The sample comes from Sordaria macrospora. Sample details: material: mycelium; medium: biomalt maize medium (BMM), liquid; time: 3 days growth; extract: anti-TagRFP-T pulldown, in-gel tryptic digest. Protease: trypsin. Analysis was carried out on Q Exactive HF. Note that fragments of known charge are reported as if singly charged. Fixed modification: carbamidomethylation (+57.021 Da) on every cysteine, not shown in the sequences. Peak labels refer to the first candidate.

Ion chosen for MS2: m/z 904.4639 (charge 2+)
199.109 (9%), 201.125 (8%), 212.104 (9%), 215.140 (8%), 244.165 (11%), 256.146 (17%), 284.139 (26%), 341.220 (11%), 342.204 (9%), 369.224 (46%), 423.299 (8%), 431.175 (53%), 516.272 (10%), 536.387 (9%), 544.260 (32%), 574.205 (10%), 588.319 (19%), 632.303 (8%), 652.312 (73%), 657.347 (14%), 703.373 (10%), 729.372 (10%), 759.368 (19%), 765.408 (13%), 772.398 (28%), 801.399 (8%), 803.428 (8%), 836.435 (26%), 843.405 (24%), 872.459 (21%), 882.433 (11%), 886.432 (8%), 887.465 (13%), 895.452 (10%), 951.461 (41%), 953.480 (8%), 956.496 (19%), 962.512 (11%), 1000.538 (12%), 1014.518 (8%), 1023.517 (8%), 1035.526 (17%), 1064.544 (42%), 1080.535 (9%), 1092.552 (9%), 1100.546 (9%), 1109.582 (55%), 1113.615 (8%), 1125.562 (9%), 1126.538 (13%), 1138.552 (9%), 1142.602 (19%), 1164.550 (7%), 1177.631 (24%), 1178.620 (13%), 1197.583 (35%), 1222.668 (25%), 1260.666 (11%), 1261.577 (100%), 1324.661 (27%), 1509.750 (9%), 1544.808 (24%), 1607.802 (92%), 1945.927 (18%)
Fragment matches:
mz,ion
652.312,y5
836.435,y7 +AL
951.461,y8 +D
1064.544,y9 +I
1177.631,y10 +I
1324.661,y11 +M[Oxidation]
1607.802,y13 +PW
201.125,b2 +SI
588.319,y5-CH4SO
887.465,y8-CH4SO
1260.666,y11-CH4SO
872.459,prec-CH4SO²⁺
895.452,prec-H2O²⁺
342.204,internal IID
431.175,internal PWM[Oxidation]
544.260,internal IPWM[Oxidation]
657.347,internal PWM[Oxidation]II
Peptide call: SIPWM[Oxidation]IIDALPM[Oxidation]FNK (prob. 99%)
Mods: oxidation on M5 and oxidation on M12 | Chemical formula: C84H130N18O22S2 | Calculated monoisotopic mass: 1806.9049 Da | Mass error: +4.6 ppm | Explained intensity: 40% | Bonds covered: 7 of 14 | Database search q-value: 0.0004 | Source protein: Fatty acid hydroxylase domain-containing protein (SMACR_00952, A0A8S8ZTH8) | Precursor neutral mass: 1806.913 Da | Order not fixed by the main ion series: S1-I2, P3-W4, A9-L10, P11-K15